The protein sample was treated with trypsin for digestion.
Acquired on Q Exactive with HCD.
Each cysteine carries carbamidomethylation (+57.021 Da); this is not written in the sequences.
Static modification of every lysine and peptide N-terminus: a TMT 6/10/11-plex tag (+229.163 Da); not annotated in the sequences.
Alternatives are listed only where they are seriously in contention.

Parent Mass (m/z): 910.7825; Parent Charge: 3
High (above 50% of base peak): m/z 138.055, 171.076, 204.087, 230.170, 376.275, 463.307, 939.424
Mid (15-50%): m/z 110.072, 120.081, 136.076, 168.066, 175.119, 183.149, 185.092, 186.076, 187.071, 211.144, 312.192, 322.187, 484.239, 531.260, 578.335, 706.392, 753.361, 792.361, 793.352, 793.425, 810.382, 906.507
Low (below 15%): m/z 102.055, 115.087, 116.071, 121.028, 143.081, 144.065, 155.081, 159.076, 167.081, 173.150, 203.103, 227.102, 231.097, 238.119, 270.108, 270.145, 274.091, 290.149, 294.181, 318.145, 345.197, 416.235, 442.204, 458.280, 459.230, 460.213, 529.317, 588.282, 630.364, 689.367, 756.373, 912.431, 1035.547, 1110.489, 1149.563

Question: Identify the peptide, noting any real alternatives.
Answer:
1. YSSGEGEPLTGDATTELSQDSK 99%

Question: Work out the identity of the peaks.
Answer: 102.055 imm(E), 136.076 imm(Y), 230.170 cleaved tag, 294.181 int(PLT-H2O), 312.192 int(PLT), 376.275 y1, 463.307 y2, 484.239 int(PLTGD), 578.335 y3, 689.367 y4-NH3, 706.392 y4, 753.361 b5, 793.425 y5, 810.382 b6, 906.507 y6, 939.424 b7, 1035.547 y7, 1149.563 b9

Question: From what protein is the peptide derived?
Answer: Collagen alpha-1(XII) chain (COL12A1, Q99715), residues 979 to 1000.